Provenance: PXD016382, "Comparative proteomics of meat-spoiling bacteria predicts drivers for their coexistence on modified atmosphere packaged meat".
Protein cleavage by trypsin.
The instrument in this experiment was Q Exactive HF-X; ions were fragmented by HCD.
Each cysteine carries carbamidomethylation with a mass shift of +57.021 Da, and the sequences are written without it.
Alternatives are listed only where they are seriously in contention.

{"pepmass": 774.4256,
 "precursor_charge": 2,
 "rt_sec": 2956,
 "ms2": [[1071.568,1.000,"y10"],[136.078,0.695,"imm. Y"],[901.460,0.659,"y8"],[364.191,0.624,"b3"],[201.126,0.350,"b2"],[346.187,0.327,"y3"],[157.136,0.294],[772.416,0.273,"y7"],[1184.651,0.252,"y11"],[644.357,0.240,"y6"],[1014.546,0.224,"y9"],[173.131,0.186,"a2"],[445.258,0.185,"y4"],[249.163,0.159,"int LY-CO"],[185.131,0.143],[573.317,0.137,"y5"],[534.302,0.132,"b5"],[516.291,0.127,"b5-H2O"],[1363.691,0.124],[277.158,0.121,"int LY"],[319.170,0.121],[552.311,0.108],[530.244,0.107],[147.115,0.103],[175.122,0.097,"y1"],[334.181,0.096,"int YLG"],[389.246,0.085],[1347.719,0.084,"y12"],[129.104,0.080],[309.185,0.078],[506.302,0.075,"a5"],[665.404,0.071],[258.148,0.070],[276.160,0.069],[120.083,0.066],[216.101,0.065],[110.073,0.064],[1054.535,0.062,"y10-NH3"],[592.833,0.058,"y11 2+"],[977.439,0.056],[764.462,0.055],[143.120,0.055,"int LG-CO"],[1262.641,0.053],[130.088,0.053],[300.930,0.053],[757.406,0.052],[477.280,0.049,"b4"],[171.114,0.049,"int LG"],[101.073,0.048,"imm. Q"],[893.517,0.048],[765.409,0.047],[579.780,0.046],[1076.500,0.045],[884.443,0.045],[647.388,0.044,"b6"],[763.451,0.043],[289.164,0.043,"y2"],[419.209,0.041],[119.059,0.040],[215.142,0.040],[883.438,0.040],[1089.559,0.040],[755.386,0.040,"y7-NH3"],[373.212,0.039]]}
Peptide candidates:
#1 SLYLGIEQAQVGNR | near certain, 99%
Elemental formula: C67H110N20O22 | Calculated monoisotopic mass: 1546.8104 Da | Precursor mass error: +17.0 ppm | Matched intensity: 72% | Cleavages seen: 12 of 13 | Stretches of unproven order: S1-L2